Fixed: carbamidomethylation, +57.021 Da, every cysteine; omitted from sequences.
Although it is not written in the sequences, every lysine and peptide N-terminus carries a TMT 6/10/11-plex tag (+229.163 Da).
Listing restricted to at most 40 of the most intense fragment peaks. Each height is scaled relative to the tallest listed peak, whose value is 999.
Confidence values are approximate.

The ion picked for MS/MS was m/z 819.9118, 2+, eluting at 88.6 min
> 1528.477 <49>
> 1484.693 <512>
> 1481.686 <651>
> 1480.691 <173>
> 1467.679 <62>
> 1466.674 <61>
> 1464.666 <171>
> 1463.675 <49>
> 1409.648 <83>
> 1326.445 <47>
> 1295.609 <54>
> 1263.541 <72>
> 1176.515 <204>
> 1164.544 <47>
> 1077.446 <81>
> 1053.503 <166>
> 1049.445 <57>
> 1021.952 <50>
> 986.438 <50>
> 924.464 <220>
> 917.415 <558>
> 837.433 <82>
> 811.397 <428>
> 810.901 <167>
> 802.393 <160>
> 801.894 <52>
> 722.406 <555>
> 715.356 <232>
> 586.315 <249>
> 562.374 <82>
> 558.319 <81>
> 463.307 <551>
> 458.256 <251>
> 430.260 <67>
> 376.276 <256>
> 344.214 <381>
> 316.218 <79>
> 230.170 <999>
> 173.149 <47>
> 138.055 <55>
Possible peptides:
  NNQESDCVSK (prob. 0.99)
Monoisotopic mass: 1637.8085 Da
Cleavages seen: 9 of 9
Protein match: Glycerol-3-phosphate phosphatase (PGP, A6NDG6)
Location: 291-300
Organism: Homo sapiens
Fragment assignments:
tag ion: 230.170
a1: 316.218
b1: 344.214
y1: 376.276
a2: 430.260
b2: 458.256
y2: 463.307
a3: 558.319
y3: 562.374
b3: 586.315
b4: 715.356
y4: 722.406
b5: 802.393
parent-H2O++: 810.901
parent-NH3++: 811.397
y5: 837.433
b6: 917.415
y6: 924.464
a7: 1049.445
y7: 1053.503
b7: 1077.446
y8-NH3: 1164.544
b8: 1176.515
b9: 1263.541
y9: 1295.609

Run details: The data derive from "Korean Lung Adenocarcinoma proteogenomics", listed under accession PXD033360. Sample: Homo sapiens. Conditions of this sample: material: lung tissue; clinical group: never-smoker lung adenocarcinoma without EGFR or ALK alteration; extract: tryptic peptides, high-pH reversed-phase fraction, global proteome; fraction: 18. Digest: trypsin. Note that the data were acquired on Q Exactive with HCD fragmentation.